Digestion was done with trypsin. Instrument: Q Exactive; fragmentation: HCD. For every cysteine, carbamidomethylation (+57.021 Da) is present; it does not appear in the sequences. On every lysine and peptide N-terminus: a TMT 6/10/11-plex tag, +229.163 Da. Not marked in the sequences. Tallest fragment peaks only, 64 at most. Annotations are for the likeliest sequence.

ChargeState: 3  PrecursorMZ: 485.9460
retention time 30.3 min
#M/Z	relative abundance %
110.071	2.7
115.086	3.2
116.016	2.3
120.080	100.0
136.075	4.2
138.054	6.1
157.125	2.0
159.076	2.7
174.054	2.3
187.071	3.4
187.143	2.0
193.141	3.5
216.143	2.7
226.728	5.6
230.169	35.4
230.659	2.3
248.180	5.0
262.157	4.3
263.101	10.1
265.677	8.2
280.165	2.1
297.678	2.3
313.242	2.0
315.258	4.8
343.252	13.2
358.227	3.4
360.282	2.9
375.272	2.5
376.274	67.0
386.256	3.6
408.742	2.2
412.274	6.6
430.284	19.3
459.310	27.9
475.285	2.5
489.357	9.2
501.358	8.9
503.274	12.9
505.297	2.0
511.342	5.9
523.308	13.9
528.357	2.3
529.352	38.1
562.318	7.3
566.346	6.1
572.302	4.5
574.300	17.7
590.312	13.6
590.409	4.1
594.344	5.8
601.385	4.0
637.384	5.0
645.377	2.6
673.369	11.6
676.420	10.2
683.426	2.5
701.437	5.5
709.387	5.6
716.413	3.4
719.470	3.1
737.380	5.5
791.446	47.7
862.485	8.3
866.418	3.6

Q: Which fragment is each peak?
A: {"120.080": "immonium F", "159.076": "internal DA-CO", "187.071": "internal DA", "230.169": "intact tag", "262.157": "y2 2+", "263.101": "internal FD", "265.677": "y3-CH4SO 2+", "297.678": "y3 2+", "315.258": "a1", "343.252": "b1", "376.274": "y1", "412.274": "b2-H2O", "430.284": "b2", "459.310": "y2-CH4SO", "501.358": "a3", "505.297": "y2-H2O", "511.342": "b3-H2O", "523.308": "y2", "529.352": "b3", "594.344": "y3", "601.385": "y4-CH4SO", "676.420": "b4", "716.413": "y5-CH4SO", "791.446": "b5", "862.485": "b6"}

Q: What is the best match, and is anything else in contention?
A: LSVFDAAM(+15.99)K 99%

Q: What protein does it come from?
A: Aconitate hydratase 1 (ACO1, Q42560), residues 755 to 763.

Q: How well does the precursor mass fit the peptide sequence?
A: The calculated m/z is 485.9476, so the error is -3.2 ppm.